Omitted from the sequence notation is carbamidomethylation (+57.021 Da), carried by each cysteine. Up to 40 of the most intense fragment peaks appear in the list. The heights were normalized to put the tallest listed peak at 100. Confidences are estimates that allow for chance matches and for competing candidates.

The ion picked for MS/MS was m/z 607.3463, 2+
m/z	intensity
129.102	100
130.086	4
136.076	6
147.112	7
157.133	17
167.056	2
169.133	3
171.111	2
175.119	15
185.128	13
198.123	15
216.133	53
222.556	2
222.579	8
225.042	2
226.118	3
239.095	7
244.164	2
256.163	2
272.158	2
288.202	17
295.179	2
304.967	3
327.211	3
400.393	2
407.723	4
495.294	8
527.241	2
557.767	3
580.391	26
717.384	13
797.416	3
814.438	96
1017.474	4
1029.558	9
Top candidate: ALSKPGTAAELR (confident, 99%)
Molecular formula: C52H92N16O17
Calculated mass: 1212.6826 Da
Species: Mus musculus
Observed mass: 1212.678 Da
Peak identities:
157.133  a(2)
175.119  y(1)
185.128  b(2)
198.123  internal SK-H2O
216.133  internal SK
244.164  a(3)
272.158  b(3)
288.202  y(2)
407.723  y(8)^2
527.241  internal PGTAAE
717.384  y(7)
797.416  y(8)-NH3
814.438  y(8)
1029.558  y(10)

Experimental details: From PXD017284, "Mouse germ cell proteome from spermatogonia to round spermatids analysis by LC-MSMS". This one is from Mus musculus. Sample conditions: material: male germ cells; fraction: fraction 3. The proteins were cleaved with trypsin. Fragmentation by HCD; spectra measured on Q Exactive HF.